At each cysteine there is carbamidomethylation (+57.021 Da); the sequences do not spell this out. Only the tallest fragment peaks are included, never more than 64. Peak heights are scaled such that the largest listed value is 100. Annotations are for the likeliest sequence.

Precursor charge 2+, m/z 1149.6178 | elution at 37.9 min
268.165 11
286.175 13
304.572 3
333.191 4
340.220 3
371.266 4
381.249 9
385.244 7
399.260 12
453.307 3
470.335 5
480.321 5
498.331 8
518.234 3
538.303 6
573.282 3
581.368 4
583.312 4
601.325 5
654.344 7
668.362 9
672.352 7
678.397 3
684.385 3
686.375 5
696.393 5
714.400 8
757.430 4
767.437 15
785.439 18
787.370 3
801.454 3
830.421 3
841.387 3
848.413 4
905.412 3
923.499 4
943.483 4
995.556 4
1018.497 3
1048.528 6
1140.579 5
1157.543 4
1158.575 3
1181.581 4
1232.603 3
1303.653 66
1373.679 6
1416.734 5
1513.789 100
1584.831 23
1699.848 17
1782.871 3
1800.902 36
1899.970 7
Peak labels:
- b_3-H2O, 268.165
- b_3, 286.175
- y_2, 333.191
- a_4, 371.266
- b_4-H2O, 381.249
- internal ATLV, 385.244
- b_4, 399.260
- a_5, 470.335
- b_5-H2O, 480.321
- b_5, 498.331
- b_6-H2O, 581.368
- b_7-H2O, 696.393
- b_7, 714.400
- b_8-H2O, 767.437
- b_8, 785.439
- y_8-H2O, 943.483
- y_9, 1048.528
- y_12, 1303.653
- y_13, 1416.734
- y_14, 1513.789
- y_15, 1584.831
- y_16, 1699.848
- y_17-H2O, 1782.871
- y_17, 1800.902
- y_18, 1899.970
Call: LATLVTDAPLPGTSSLEDLAWK [0.90]
PTMs: none
Monoisotopic mass: 2297.2155 Da
Share of listed intensity explained: 76%
Backbone bonds with an ion: 10 of 21
Residues whose order the peaks leave open: L1-T3, P11-T13, S14-A20, W21-K22

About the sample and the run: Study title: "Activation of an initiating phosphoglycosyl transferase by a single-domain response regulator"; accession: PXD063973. The sample comes from Myxococcus xanthus DK 1622. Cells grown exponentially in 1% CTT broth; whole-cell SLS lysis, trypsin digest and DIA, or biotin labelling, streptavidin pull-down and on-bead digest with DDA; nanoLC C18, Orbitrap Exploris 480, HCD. Sample conditions: strain: DK1622 background; material: cells. The sample was digested using trypsin. Fragment spectra were generated by HCD and measured on Orbitrap Exploris 480.